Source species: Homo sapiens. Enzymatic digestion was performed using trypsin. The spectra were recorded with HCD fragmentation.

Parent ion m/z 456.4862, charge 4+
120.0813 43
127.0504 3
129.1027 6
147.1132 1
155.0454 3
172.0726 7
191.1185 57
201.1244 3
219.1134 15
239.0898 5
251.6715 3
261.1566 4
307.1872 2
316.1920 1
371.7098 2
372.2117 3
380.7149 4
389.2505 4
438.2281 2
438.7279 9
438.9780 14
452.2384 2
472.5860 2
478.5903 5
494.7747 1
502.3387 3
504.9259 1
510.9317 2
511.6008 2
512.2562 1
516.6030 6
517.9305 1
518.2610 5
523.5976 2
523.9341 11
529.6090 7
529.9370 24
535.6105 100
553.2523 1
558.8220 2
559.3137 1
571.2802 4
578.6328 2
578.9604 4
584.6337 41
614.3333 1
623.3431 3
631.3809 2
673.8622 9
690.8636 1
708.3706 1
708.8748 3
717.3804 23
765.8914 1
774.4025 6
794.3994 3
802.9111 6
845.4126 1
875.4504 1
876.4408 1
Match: AFGNSTEKLDEELKNK
Certainty: 99%
Modified residues: none | Theoretical neutral mass: 1821.9109 Da | Intensity explained: 81% | Bonds covered: 15 of 15 | Source protein: Ubiquitin carboxyl-terminal hydrolase 16 (USP16, Q9Y5T5) | Residues: 326-341 | Species: Homo sapiens | Measured neutral mass: 1821.916 Da
Identified fragments: {"120.0813": "imm. F", "129.1027": "y1-H2O", "147.1132": "y1", "172.0726": "internal GN", "191.1185": "a2", "219.1134": "b2", "251.6715": "y4^2+", "261.1566": "y2", "307.1872": "y5-H2O^2+", "316.1920": "y5^2+", "371.7098": "y6-H2O^2+", "380.7149": "y6^2+", "389.2505": "y3", "438.2281": "y7^2+", "438.7279": "y15^4+", "438.9780": "y15^4+ isotope", "478.5903": "y12^3+", "494.7747": "y8^2+", "502.3387": "y4", "516.6030": "y13^3+", "535.6105": "y14^3+", "558.8220": "y9^2+", "584.6337": "y15^3+", "614.3333": "y10-H2O^2+", "623.3431": "y10^2+", "631.3809": "y5", "673.8622": "y11^2+", "708.3706": "y12-H2O^2+", "717.3804": "y12^2+", "765.8914": "y13-NH3^2+", "774.4025": "y13^2+", "794.3994": "y14-NH3^2+", "802.9111": "y14^2+", "875.4504": "y7", "876.4408": "y15^2+"}